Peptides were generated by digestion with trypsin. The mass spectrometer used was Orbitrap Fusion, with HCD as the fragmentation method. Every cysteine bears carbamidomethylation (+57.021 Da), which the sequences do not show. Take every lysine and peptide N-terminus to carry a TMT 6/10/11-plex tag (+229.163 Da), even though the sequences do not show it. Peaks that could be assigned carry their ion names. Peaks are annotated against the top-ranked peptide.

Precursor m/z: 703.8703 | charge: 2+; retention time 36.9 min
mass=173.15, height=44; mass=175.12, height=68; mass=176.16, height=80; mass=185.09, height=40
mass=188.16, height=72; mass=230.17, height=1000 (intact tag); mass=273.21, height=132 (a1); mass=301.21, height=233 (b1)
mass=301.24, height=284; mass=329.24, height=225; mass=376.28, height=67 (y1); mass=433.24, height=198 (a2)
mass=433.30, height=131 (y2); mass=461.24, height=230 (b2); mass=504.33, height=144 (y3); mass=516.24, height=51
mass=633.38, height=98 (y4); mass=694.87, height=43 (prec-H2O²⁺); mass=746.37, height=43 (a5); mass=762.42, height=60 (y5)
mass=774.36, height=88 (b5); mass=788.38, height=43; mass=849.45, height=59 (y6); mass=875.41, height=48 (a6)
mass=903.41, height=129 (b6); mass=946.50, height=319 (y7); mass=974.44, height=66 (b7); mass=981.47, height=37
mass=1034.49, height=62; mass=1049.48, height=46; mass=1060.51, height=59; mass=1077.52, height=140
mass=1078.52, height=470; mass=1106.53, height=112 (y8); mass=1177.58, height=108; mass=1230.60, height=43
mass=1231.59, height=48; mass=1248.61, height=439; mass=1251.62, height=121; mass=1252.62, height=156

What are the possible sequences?
ACPSEEAGK
Match confidence: 99%
Competing matches: n/a